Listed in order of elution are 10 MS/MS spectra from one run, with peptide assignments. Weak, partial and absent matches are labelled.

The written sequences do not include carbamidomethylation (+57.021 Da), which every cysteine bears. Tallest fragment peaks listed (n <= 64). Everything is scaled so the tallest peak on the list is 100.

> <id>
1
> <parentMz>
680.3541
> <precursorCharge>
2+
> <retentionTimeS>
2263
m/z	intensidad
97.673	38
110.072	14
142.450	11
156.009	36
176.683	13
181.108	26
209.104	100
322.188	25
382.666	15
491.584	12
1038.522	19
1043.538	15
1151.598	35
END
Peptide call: AHLEVEYTNRK
Probability: 0.60
Observed mass: 1358.694 Da
Marked peaks: 110.072 is imm(H), 181.108 is a2, 209.104 is b2, 322.188 is b3, 1038.522 is y8, 1151.598 is y9

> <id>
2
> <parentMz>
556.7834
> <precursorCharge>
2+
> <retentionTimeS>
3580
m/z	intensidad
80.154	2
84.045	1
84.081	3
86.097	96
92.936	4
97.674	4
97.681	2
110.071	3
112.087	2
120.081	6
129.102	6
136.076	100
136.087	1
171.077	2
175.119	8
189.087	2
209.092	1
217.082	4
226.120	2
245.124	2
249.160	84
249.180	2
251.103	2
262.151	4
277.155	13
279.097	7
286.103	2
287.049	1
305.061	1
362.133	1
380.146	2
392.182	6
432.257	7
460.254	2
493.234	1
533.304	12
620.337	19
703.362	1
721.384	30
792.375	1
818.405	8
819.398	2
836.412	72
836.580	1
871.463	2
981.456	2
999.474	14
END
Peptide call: LYDTSTGLSR
Probability: 0.99
Theoretical neutral mass: 1111.5510 Da
Mass error: +1.2 ppm
Share of listed intensity explained: 91%
Cleavages seen: 8 of 9
Observed mass: 1111.552 Da
Marked peaks: 86.097 is imm(L/I), 112.087 is imm(R-NH3), 136.076 is imm(Y), 171.077 is int(TS-H2O), 175.119 is y1, 189.087 is int(TS), 217.082 is int(DT), 245.124 is y2-NH3, 249.160 is a2, 251.103 is int(YD-CO), 262.151 is y2, 277.155 is b2, 279.097 is int(YD), 362.133 is int(YDT-H2O), 380.146 is int(YDT), 392.182 is b3, 432.257 is y4, 493.234 is b4, 533.304 is y5, 620.337 is y6, 721.384 is y7, 818.405 is y8-H2O, 836.412 is y8, 981.456 is y9-H2O, 999.474 is y9

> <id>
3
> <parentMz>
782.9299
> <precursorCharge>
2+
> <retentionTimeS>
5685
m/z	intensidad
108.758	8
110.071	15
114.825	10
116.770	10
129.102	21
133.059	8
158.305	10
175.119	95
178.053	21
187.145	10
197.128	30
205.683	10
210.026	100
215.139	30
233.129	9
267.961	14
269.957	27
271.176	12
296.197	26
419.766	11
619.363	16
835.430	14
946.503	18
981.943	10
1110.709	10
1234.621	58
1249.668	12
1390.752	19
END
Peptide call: LTVPYRSEVTMIR
Probability: 0.90
Theoretical neutral mass: 1563.8443 Da
Mass error: +0.6 ppm
Share of listed intensity explained: 52%
Cleavages seen: 4 of 12
Observed mass: 1563.845 Da
Marked peaks: 175.119 is y1, 187.145 is a2, 197.128 is b2-H2O, 215.139 is b2, 271.176 is y2-NH3, 296.197 is b3-H2O, 619.363 is y5, 835.430 is y7, 946.503 is b8, 1234.621 is y10-NH3, 1390.752 is b12

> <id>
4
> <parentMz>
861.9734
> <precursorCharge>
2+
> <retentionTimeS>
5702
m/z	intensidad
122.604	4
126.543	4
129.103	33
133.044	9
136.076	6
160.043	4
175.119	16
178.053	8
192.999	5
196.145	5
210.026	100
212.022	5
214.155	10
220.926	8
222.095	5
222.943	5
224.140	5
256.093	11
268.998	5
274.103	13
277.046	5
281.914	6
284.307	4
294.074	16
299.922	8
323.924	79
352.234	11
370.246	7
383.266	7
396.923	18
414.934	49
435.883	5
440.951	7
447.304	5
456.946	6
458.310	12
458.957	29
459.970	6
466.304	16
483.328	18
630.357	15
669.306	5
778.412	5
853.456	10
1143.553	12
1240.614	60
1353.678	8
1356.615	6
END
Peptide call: QLKLPHNFDGDALVR
Probability: 0.90
Theoretical neutral mass: 1721.9213 Da
Mass error: +6.3 ppm
Share of listed intensity explained: 29%
Cleavages seen: 6 of 14
Observed mass: 1721.932 Da
Marked peaks: 175.119 is y1, 214.155 is a2, 224.140 is b2-H2O, 352.234 is b3-H2O, 370.246 is b3, 458.310 is y4, 466.304 is b4-NH3, 483.328 is b4, 630.357 is y6, 853.456 is p-NH3^2, 1143.553 is y10, 1240.614 is y11, 1353.678 is y12

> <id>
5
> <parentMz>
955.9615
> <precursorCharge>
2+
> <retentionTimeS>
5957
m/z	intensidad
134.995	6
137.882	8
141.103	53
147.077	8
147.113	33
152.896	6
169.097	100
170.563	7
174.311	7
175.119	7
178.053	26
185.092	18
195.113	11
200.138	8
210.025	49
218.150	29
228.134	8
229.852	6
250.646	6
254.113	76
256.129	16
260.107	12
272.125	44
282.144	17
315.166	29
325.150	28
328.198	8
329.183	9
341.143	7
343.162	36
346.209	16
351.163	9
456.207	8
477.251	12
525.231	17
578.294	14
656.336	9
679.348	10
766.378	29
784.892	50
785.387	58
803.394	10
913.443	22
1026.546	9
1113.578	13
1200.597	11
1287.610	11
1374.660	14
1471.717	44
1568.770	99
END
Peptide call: SSPAPPSSSSLFSTTMQAK
Probability: 0.98
Theoretical neutral mass: 1909.9091 Da
Mass error: -0.4 ppm
Share of listed intensity explained: 82%
Cleavages seen: 14 of 18
Observed mass: 1909.908 Da
Marked peaks: 141.103 is int(PA-CO), 147.077 is a2, 147.113 is y1, 169.097 is int(PA), 185.092 is int(SP), 195.113 is int(PP), 200.138 is y2-H2O, 218.150 is y2, 254.113 is b3-H2O, 256.129 is int(SPA), 260.107 is int(MQ), 272.125 is b3, 282.144 is int(PPS), 315.166 is a4, 325.150 is b4-H2O, 328.198 is y3-H2O, 329.183 is y3-NH3, 343.162 is b4, 346.209 is y3, 456.207 is int(PPSSS), 477.251 is y4, 578.294 is y5, 679.348 is y6, 766.378 is y7, 784.892 is y15^2, 785.387 is y15^2 isotope, 913.443 is y8, 1113.578 is y10, 1200.597 is y11, 1374.660 is y13, 1471.717 is y14, 1568.770 is y15

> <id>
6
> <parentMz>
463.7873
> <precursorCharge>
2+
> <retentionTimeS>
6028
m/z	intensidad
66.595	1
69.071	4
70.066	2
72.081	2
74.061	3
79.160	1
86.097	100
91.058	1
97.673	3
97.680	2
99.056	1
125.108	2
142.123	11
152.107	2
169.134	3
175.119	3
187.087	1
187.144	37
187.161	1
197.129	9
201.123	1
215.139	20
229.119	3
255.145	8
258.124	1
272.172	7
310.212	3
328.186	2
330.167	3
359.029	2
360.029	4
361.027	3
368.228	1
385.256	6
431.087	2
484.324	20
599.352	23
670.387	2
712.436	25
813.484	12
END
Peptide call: ITLDVLPR
Probability: 0.99
Theoretical neutral mass: 925.5597 Da
Mass error: +0.4 ppm
Share of listed intensity explained: 86%
Cleavages seen: 7 of 7
Observed mass: 925.560 Da
Marked peaks: 70.066 is imm(P), 72.081 is imm(V), 74.061 is imm(T), 86.097 is imm(L/I), 175.119 is y1, 187.144 is a2, 197.129 is b2-H2O, 201.123 is int(LD-CO), 215.139 is b2, 229.119 is int(LD), 255.145 is y2-NH3, 272.172 is y2, 310.212 is b3-H2O, 328.186 is int(LDV), 330.167 is int(TLD), 368.228 is y3-NH3, 385.256 is y3, 484.324 is y4, 599.352 is y5, 712.436 is y6, 813.484 is y7

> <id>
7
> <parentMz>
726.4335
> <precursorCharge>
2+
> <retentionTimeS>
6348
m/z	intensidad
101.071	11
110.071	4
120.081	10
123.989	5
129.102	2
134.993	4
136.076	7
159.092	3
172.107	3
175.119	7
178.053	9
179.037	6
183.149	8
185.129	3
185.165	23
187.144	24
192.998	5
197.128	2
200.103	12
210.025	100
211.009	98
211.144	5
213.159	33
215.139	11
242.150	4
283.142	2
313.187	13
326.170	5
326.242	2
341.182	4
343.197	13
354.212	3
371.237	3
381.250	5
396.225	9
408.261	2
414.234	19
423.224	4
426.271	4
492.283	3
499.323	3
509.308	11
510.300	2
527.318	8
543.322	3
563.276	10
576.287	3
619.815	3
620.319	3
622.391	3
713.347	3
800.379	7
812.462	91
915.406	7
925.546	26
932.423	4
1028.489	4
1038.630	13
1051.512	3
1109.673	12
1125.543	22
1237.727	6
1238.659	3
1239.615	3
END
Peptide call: TIQALLPTATAPVR
Probability: 0.99
Theoretical neutral mass: 1450.8508 Da
Mass error: +1.2 ppm
Share of listed intensity explained: 41%
Cleavages seen: 8 of 13
Observed mass: 1450.852 Da
Marked peaks: 101.071 is imm(Q), 175.119 is y1, 187.144 is a2, 197.128 is b2-H2O, 215.139 is b2, 313.187 is int(IQA), 326.170 is b3-NH3, 341.182 is int(ATAP), 343.197 is b3, 354.212 is y3-NH3, 371.237 is y3, 396.225 is b4-H2O, 414.234 is b4, 426.271 is int(IQAL), 499.323 is a5, 509.308 is b5-H2O, 527.318 is b5, 543.322 is y5, 622.391 is b6-H2O, 812.462 is y8, 925.546 is y9, 1038.630 is y10, 1109.673 is y11, 1237.727 is y12

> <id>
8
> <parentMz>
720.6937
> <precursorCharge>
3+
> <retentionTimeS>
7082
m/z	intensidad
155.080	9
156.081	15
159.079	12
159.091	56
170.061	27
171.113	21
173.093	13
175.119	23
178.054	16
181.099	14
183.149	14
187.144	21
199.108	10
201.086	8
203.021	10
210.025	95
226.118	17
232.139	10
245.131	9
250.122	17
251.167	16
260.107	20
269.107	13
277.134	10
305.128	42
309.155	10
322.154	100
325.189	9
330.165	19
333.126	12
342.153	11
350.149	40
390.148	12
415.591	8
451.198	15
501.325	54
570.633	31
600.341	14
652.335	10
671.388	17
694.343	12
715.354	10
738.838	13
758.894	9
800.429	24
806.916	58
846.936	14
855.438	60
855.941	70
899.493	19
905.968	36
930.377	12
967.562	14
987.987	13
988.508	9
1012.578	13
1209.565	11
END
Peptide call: WYTPPNVNQAEMLDIRGR
Probability: 0.90
Theoretical neutral mass: 2159.0582 Da
Mass error: +0.5 ppm
Share of listed intensity explained: 46%
Cleavages seen: 6 of 17
Observed mass: 2159.059 Da
Marked peaks: 159.091 is imm(W), 175.119 is y1, 232.139 is y2, 251.167 is y4^2, 309.155 is int(PPN), 322.154 is a2, 350.149 is b2, 451.198 is b3, 501.325 is y4, 570.633 is y15^3, 806.916 is y14^2, 846.936 is y15-NH3^2, 855.438 is y15^2, 855.941 is y15^2 isotope, 905.968 is y16^2

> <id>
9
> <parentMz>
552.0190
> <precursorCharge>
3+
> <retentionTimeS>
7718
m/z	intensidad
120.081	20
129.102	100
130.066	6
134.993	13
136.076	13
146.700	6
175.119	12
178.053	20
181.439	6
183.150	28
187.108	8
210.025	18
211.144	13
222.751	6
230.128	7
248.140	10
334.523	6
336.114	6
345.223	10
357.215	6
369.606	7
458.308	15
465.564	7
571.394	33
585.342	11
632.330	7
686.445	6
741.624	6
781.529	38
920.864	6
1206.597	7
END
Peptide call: QFLKDLKPIILGIR
Probability: 0.90
Theoretical neutral mass: 1653.0341 Da
Mass error: +0.6 ppm
Share of listed intensity explained: 32%
Cleavages seen: 5 of 13
Observed mass: 1653.035 Da
Marked peaks: 120.081 is imm(F), 175.119 is y1, 248.140 is a2, 345.223 is y3, 357.215 is int(LKD), 458.308 is y4, 571.394 is y5, 781.529 is y7

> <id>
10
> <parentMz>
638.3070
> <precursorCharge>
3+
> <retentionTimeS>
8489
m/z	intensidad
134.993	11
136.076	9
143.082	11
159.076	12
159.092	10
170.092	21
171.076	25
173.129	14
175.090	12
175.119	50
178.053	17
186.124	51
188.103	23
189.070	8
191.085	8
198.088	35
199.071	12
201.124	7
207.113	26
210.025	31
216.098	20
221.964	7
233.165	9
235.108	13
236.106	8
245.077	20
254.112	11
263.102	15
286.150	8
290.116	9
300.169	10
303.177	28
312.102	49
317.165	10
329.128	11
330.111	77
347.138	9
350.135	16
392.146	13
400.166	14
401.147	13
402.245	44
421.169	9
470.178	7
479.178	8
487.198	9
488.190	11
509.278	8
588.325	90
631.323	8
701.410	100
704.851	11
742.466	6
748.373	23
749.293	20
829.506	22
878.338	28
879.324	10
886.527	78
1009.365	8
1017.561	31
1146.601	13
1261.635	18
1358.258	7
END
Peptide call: QSMASFDEMGKLWVQR
Probability: 0.99
Theoretical neutral mass: 1911.8971 Da
Mass error: +1.1 ppm
Share of listed intensity explained: 78%
Cleavages seen: 14 of 15
Observed mass: 1911.899 Da
Marked peaks: 159.076 is int(AS), 159.092 is imm(W), 175.119 is y1, 186.124 is int(GK), 188.103 is a2, 189.070 is int(MG), 198.088 is b2-H2O, 199.071 is b2-NH3, 207.113 is int(SF-CO), 216.098 is b2, 235.108 is int(SF), 245.077 is int(DE), 263.102 is int(FD), 286.150 is y2-NH3, 290.116 is int(SMA), 300.169 is int(LW), 303.177 is y2, 317.165 is int(MGK), 329.128 is b3-H2O, 330.111 is b3-NH3, 347.138 is b3, 350.135 is int(SFD), 392.146 is int(FDE), 400.166 is b4-H2O, 401.147 is b4-NH3, 402.245 is y3, 421.169 is int(ASFD), 479.178 is int(SFDE), 487.198 is b5-H2O, 588.325 is y4, 631.323 is y10^2, 701.410 is y5, 704.851 is y11^2, 748.373 is y12^2, 749.293 is b7-H2O, 829.506 is y6, 878.338 is b8-H2O, 879.324 is b8-NH3, 886.527 is y7, 1009.365 is b9-H2O, 1017.561 is y8, 1146.601 is y9, 1261.635 is y10

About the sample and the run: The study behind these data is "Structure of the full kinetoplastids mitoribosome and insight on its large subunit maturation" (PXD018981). The study's record names Leishmania tarentolae and Trypanosoma cruzi cruzi. Digestion of the proteins employed trypsin. Precursors were fragmented using HCD; instrument: Q Exactive.